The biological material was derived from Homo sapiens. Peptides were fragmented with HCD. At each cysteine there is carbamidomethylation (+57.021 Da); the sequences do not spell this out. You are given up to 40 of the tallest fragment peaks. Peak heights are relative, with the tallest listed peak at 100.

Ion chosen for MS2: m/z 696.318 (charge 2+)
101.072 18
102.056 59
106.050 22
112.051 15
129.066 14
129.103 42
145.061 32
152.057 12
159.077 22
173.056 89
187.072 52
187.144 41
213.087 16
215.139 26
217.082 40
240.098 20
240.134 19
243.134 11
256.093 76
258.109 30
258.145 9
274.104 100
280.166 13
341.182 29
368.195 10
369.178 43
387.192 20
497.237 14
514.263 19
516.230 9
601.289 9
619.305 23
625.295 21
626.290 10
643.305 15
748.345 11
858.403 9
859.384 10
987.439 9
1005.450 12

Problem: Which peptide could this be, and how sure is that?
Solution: [+43.0058]-ETIEQEKQAGES - confident, 99%

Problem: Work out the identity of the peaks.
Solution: Q immonium = 101.072 | E immonium = 102.056 | y(1) = 106.050 | int AG = 129.066 | a(1) = 145.061 | int GE-CO = 159.077 | b(1) = 173.056 | int GE = 187.072 | int TI-CO = 187.144 | int TI = 215.139 | y(2)-H2O = 217.082 | int EQ-H2O = 240.098 | int EK-H2O = 240.134 | int IE = 243.134 | b(2)-H2O = 256.093 | int EQ = 258.109 | int EK = 258.145 | b(2) = 274.104 | b(3)-H2O = 369.178 | b(3) = 387.192 | int QEKQ = 514.263 | b(4) = 516.230 | y(6)-H2O = 601.289 | y(6) = 619.305 | y(7) = 748.345 | y(8)-H2O = 858.403 | y(8)-NH3 = 859.384 | y(9)-H2O = 987.439 | y(9) = 1005.450

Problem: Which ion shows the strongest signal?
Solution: m/z 274.104 is b(2): the first 2 residues (ET), charge 1+.

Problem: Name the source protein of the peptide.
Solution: Thymosin beta-4 (TMSB4X, P62328), residues 33 to 44.

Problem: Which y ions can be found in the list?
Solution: y1, y6, y7 and y9.

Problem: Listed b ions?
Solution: b1, b2, b3 and b4.